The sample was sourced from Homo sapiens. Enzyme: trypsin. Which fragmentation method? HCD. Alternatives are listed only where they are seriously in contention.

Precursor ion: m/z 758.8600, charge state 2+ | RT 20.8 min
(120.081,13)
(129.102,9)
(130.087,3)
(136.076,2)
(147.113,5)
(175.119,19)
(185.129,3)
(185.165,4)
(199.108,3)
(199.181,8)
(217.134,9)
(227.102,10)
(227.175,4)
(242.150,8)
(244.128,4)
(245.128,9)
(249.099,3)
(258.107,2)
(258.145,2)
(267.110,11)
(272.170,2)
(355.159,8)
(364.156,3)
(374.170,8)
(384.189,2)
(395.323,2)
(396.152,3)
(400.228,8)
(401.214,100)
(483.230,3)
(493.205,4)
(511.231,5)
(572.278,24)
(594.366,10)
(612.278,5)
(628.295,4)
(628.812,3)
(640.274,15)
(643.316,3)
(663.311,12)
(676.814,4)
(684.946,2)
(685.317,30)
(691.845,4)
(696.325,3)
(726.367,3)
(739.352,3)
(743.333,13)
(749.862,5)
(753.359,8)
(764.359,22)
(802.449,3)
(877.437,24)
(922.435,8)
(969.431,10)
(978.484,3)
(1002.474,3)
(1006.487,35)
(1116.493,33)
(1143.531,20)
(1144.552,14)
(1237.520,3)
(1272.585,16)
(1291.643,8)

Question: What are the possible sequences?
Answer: FPEHELTFDPQ(+0.98)R
Est. probability: 0.99
Runners-up: nothing close

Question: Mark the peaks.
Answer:
mz,ion
401.214,y3
1006.487,y8
1116.493,b9
685.317,y11²⁺
877.437,y7
572.278,y9²⁺
764.359,y6
1143.531,y9
175.119,y1
1272.585,y10
640.274,b5
120.081,imm. F
663.311,y5
267.110,internal EH
227.102,internal PE
245.128,b2
217.134,a2
753.359,b6
374.170,b3
511.231,b4
612.278,a5
749.862,precursor-H2O²⁺
676.814,y11-NH3²⁺
493.205,internal PEHE
628.295,y10-NH3²⁺
249.099,internal EH-H2O
396.152,internal EHE
199.108,internal PE-CO
384.189,y3-NH3

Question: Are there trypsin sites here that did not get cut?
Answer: There are none.